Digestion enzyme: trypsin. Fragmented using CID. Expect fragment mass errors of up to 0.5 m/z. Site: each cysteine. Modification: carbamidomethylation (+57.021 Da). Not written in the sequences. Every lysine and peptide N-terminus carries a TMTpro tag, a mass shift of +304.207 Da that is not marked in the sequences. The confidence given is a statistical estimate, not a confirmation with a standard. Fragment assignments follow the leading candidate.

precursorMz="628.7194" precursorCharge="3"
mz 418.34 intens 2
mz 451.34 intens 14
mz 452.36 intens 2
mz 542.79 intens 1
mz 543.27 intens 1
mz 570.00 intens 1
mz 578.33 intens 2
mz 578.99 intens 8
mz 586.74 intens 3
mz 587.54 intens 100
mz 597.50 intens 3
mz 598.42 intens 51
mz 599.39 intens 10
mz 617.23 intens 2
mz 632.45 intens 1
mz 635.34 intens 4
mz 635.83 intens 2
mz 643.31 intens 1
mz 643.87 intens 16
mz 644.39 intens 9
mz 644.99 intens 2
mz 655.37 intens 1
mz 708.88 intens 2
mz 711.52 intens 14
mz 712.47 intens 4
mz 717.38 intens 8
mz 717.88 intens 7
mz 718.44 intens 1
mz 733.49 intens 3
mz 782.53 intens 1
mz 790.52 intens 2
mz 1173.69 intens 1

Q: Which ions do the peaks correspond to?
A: b9 2+ at 587.54 | y2 at 598.42 | b10 2+ at 643.87 | y1 at 451.34 | y3 at 711.52 | y2 iso1 at 599.39 | b11 2+ at 717.38 | y3 iso1 at 712.47 | b4 at 733.49 | b9-H2O 2+ at 578.33 | y1 iso1 at 452.36 | b5 at 790.52 | b1 at 418.34 | b3 at 632.45 | y4 at 782.53 | b9 at 1173.69

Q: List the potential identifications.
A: ITLTGPTNAIFK
Match probability: 0.99
Alternative assignments: none found

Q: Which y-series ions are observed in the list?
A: y1, y2, y3 and y4.

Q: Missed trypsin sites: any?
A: Count: 0.